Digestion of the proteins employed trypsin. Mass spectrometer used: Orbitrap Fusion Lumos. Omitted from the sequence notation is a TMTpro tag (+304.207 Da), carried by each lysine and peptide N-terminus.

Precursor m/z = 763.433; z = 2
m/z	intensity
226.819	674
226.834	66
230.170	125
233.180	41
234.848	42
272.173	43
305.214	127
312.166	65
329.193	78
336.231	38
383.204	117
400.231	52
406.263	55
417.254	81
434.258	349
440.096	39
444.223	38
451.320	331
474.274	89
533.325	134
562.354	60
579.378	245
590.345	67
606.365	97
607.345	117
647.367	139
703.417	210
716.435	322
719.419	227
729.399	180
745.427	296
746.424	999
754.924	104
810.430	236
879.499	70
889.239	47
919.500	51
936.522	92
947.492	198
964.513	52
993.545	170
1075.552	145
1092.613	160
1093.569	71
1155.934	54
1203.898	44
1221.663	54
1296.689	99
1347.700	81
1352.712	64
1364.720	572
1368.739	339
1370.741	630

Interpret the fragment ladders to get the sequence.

The precursor at m/z 763.433 with charge 2+ has a neutral mass of 1524.851 Da.

Reading from the C-terminal end, the y series starts at water plus a proton (19.018):
y1 451.320: +432.302 = K(+304.21)
y2 579.378: +128.058 = Q
y3 716.435: +137.057 = H
y4 879.499: +163.064 = Y
y5 936.522: +57.023 = G
y6 993.545: +57.023 = G
y7 1092.613: +99.068 = V
Delta (MH+ - last y): 433.25 = E with the terminal +304.21

b series | from N-terminus | start H+ (1.007):
b1 434.258: +433.251 = E with the terminal +304.21
b2 533.325: +99.067 = V
b3 590.345: +57.020 = G
b4 647.367: +57.022 = G
b5 810.430: +163.063 = Y
b6 947.492: +137.062 = H
b7 1075.552: +128.060 = Q
Gap from the last b ion to MH+ - H2O: 432.30 = K(+304.21)

The spectrum matches EVGGYHQK, whose calculated mass is 1524.855 Da.

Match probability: 99%
Fragment annotation: 434.26 [b1], 451.32 [y1], 716.44 [y3], 579.38 [y2], 810.43 [b5], 947.49 [b6], 993.55 [y6], 1092.61 [y7], 1075.55 [b7], 647.37 [b4], 533.33 [b2], 305.21 [tag ion], 754.92 [p-NH3^2], 936.52 [y5], 879.50 [y4], 590.35 [b3], 562.35 [a3], 406.26 [a1], 919.50 [y5-NH3]